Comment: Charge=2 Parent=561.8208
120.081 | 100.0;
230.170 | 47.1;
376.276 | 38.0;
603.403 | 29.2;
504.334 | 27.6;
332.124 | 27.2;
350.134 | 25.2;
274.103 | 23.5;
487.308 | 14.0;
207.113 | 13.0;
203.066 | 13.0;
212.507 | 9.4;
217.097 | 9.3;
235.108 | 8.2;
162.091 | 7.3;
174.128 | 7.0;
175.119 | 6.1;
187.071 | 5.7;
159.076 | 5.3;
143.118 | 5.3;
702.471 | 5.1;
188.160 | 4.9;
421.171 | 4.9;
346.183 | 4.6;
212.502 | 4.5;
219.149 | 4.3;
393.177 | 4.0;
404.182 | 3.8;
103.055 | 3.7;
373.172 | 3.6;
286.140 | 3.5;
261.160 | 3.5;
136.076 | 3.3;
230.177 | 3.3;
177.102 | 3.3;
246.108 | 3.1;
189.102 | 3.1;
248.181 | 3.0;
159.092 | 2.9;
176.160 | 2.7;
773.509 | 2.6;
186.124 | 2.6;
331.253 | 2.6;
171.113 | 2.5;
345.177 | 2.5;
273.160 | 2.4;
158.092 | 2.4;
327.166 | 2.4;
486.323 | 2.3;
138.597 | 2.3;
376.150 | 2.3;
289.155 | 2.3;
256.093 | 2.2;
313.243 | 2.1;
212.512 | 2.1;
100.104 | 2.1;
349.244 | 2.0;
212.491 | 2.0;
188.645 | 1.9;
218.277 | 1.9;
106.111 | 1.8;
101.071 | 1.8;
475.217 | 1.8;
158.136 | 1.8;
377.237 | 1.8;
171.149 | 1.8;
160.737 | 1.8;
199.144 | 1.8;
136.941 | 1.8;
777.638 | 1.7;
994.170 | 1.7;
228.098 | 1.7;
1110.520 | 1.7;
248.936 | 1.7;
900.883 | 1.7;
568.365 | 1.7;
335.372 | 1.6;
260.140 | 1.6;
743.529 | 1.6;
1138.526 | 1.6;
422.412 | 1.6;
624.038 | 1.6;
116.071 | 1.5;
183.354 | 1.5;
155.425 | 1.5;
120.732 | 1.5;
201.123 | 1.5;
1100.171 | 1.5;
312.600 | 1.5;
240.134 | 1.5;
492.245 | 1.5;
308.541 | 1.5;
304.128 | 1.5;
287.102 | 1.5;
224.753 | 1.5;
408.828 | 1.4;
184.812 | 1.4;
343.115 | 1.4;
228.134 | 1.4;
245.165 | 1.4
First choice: FSDAVVQK[+229.1629] - 99%
Modifications: a TMT 6/10/11-plex tag on K8; Formula: C48[13C]4H84N11[15N]O15; Calculated mass: 1121.6284 Da; Precursor mass error: -1.2 ppm; Matched intensity: 71%; From protein: Integrator complex subunit 1 (IntS1, Q9W1C5); Position in protein: 297-304; Taxon: Drosophila melanogaster; Measured neutral mass: 1121.627 Da
Peak annotations: y1 376.28, y2 504.33, y3 603.40, y4 702.47, y5 773.51, b2 235.11, b3 350.13, b4 421.17, y2-H2O 486.32, y2-NH3 487.31, b2-H2O 217.10, b3-H2O 332.12, a2 207.11, a4 393.18, internal AV-CO 143.12, internal DA-CO 159.08, internal AV 171.11, internal VV-CO 171.15, internal DA 187.07, internal VV 199.14, internal SD 203.07, internal VQ 228.13, internal SDA-H2O 256.09, internal SDA 274.10, internal DAV 286.14, internal SDAV 373.17, immonium Q 101.07, immonium F 120.08, intact tag 230.17

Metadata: Sampled organism(s): Drosophila melanogaster. Recorded for this sample: material: whole embryos; time: 3-5 h after egg laying (post-MZT); extract: iPOND streptavidin pull-down of EdU-labelled nascent chromatin; multiplexed conditions: EdU pulse and thymidine chase replicates. Enzyme used for proteolysis: trypsin. The method of fragmentation was HCD.